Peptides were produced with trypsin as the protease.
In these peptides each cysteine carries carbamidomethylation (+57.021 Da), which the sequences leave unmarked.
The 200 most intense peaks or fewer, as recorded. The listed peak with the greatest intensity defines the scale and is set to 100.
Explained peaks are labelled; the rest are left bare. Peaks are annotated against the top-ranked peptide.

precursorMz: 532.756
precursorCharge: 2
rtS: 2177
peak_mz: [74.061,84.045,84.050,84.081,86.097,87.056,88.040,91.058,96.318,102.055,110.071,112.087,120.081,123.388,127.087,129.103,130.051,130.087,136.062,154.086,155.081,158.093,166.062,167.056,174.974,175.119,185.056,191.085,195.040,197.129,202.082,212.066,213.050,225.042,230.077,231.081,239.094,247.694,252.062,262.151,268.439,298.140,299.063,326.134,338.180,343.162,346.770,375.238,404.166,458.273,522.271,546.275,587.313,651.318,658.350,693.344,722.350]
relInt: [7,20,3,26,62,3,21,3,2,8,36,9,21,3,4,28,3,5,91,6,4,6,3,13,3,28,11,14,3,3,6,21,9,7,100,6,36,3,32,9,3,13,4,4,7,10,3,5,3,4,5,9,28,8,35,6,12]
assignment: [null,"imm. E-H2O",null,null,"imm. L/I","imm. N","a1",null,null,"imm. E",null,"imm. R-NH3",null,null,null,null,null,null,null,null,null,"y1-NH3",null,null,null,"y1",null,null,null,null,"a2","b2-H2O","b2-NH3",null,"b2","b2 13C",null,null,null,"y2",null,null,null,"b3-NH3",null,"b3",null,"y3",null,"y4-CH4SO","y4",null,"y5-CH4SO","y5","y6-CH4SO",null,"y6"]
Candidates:
1. DNLAEM[Oxidation]ISR, 99%
Modifications: oxidation on M6
Elemental formula: C42H73N13O17S
Share of listed intensity explained: 50%
Cleavages seen: 7 of 8